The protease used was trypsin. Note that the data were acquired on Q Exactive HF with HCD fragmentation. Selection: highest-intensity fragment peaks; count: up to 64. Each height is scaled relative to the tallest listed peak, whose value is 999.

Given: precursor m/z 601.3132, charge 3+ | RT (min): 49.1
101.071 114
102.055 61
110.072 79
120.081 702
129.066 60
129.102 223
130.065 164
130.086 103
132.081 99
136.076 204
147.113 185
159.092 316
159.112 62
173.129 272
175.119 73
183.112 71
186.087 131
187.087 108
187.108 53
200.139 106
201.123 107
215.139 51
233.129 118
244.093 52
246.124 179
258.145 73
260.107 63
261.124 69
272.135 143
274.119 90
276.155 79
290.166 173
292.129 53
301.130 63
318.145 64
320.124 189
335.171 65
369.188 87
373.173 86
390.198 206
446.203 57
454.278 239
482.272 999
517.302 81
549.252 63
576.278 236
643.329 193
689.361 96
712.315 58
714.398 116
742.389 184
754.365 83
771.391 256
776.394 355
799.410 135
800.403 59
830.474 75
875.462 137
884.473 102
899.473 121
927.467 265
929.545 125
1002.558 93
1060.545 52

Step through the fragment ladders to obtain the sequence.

The precursor is at m/z 601.3132, its charge is 3+, and its neutral mass is 1800.918 Da.

Here is the y series, read from the C-terminus and starting from water plus a proton (19.018):
y1 147.113: +128.095 = K
y2 276.155: +129.042 = E
y3 390.198: +114.043 = N
y4 576.278: +186.080 = W
y5 689.361: +113.083 = L/I
y6 776.394: +87.033 = S
y7 875.462: +99.068 = V
y9 1060.545: +185.083 = a gap that could be A + N, or G + Q
Difference between MH+ and the last y ion: 741.38 = unidentified residues

Stepping through the b ions from the N-terminus, beginning from a proton (1.007):
b2 272.135: +271.128 = a gap that could be D + R
b3 369.188: +97.053 = P
b4 482.272: +113.084 = L/I
b6 742.389: +260.117 = a gap that could be L/I + M(+15.99), or P + Y
b7 799.410: +57.021 = G
b8 927.467: +128.057 = Q

The steps fix {271.128}PL{260.117}GQVSLWNEK, where a mass stands for residues that they leave open. Leu and Ile weigh the same, so both are written L.

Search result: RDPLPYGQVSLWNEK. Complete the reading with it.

271.128: RD, 271.128 by calculation
260.117: PY, 260.116 by calculation
Calculated mass 1800.916 Da; observed 1800.918 Da.

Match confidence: confident, 99%
Annotation: y1 = 147.113; y2 = 276.155; y3 = 390.198; y4 = 576.278; y5 = 689.361; y6 = 776.394; y7 = 875.462; y9 = 1060.545; b2 = 272.135; b3 = 369.188; b4 = 482.272; b5^2 = 290.166; b6 = 742.389; b7 = 799.410; b8 = 927.467; y1-18 = 129.102; y1-17 = 130.086; y2-18 = 258.145; y3-17 = 373.173; y3-17^2 = 187.087; b4-17^2 = 233.129; a4 = 454.278; a6 = 714.398; a8 = 899.473; internal VS-28 = 159.112; internal SL-28 = 173.129; internal SL-18 = 183.112; internal GQ = 186.087; internal VS = 187.108; internal SL = 201.123; internal NE = 244.093; internal PY = 261.124; internal WN = 301.130; internal PYG = 318.145; internal PYGQ = 446.203; imm. Q = 101.071; imm. E = 102.055; imm. Y = 136.076; imm. W = 159.092